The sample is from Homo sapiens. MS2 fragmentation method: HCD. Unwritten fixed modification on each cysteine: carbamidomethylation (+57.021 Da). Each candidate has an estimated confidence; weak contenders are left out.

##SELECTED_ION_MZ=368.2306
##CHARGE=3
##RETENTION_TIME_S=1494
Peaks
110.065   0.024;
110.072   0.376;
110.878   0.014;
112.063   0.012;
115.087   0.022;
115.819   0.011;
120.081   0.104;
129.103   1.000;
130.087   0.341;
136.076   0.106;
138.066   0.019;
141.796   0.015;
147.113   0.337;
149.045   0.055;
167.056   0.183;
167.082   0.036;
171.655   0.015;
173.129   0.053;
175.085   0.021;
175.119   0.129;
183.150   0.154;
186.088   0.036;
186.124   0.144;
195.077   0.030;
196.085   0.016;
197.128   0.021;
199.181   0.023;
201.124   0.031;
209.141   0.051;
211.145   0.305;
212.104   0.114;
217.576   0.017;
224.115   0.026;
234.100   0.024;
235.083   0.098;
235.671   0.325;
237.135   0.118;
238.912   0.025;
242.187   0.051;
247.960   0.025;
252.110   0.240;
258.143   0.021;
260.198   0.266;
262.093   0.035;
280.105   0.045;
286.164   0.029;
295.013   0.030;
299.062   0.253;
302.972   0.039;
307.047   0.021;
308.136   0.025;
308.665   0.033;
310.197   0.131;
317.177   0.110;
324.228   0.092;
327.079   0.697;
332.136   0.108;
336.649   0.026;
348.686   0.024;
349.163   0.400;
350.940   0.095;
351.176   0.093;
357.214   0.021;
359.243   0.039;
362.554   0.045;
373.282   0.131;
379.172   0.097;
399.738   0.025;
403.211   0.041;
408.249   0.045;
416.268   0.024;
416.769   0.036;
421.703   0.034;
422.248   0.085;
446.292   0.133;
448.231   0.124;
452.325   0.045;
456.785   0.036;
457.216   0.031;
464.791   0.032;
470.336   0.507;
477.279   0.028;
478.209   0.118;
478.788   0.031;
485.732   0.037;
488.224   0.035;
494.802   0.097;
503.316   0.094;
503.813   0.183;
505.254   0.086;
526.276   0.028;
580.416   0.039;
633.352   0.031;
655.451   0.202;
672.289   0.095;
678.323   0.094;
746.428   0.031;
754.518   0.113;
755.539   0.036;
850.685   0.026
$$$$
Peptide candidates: {"PNHVGKPLLK": "99%"}
Monoisotopic mass: 1101.6659 Da
Mass error: +3.7 ppm
Source protein: Protein FAM98A (FAM98A, Q8NCA5)
Species: Homo sapiens
Observed mass: 1101.670 Da
Peak labels: 129.10 (y1-H2O) | 470.34 (y4) | 349.16 (b3) | 110.07 (imm H) | 130.09 (y1-NH3) | 147.11 (y1) | 235.67 (y4++) | 211.15 (PL internal) | 260.20 (y2) | 252.11 (NH internal) | 655.45 (y6) | 183.15 (PL-CO internal) | 186.12 (GK internal) | 446.29 (y8++) | 373.28 (y3) | 448.23 (b4) | 237.14 (HV internal) | 212.10 (b2) | 754.52 (y7) | 317.18 (b6++) | 332.14 (b3-NH3) | 494.80 (y9-NH3++) | 503.32 (y9++) | 351.18 (NHV internal) | 324.23 (PLL internal) | 505.25 (b5) | 422.25 (b8++) | 209.14 (HV-CO internal) | 242.19 (y2-H2O) | 362.55 (parent-NH3+++) | 452.33 (y4-H2O) | 488.22 (b5-NH3) | 308.67 (b6-NH3++) | 478.79 (b9++) | 633.35 (b6) | 195.08 (b2-NH3) | 224.12 (NH-CO internal) | 175.09 (b3++)